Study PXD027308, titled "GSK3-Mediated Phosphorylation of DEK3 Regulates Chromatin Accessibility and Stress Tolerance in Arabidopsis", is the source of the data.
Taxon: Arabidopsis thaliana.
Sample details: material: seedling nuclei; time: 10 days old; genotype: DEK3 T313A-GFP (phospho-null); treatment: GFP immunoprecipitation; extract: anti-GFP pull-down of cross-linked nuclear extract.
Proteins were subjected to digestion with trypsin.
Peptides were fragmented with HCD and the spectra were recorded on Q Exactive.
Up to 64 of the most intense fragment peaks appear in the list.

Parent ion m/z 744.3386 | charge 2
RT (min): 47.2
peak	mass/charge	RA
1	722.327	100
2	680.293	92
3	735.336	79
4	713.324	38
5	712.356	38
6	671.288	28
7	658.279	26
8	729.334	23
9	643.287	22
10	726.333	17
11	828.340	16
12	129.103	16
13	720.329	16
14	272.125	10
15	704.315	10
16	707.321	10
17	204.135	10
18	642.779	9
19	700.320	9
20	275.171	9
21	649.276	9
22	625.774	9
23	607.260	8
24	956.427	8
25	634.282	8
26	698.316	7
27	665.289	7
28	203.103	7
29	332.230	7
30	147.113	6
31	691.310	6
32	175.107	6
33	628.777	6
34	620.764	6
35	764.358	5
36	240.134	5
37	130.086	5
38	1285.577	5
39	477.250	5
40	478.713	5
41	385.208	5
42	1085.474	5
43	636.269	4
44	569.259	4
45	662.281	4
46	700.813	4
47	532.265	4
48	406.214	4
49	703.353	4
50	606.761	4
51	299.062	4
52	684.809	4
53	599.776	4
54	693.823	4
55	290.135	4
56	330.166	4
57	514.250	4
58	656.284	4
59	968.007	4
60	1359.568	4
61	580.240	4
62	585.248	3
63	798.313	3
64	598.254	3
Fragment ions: none
Possible peptides: unidentified